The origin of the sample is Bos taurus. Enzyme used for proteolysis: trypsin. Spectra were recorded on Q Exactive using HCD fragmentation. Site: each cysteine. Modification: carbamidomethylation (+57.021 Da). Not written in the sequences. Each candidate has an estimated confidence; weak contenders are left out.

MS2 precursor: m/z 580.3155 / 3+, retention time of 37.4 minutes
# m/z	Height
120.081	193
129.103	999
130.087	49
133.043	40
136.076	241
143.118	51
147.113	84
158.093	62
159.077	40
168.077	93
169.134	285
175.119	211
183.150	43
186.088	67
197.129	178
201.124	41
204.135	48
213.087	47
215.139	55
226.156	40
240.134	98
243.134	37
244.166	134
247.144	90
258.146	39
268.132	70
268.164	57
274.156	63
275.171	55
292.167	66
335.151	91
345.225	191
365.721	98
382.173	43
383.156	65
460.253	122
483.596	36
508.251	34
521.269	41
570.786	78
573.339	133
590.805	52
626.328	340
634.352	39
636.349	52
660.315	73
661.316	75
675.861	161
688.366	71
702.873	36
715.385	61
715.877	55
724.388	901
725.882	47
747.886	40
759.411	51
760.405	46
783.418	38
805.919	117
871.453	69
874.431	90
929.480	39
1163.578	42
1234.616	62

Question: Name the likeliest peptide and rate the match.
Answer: KYPVASFTDRTLNAR
Estimated probability: 0.99
Competing matches: none

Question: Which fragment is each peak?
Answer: 175.119 (y1), 365.721 (y6++), 590.805 (y10++), 626.328 (y11++), 675.861 (y12++), 724.388 (y13++), 805.919 (y14++), 292.167 (b2), 158.093 (y1-NH3), 929.480 (y8-NH3), 1163.578 (y10-NH3), 1234.616 (y11-NH3), 715.385 (y13-H2O++), 715.877 (y13-NH3++), 274.156 (b2-H2O), 240.134 (internal VAS-H2O), 258.146 (internal VAS), 268.164 (internal PVA), 120.081 (imm F), 136.076 (imm Y)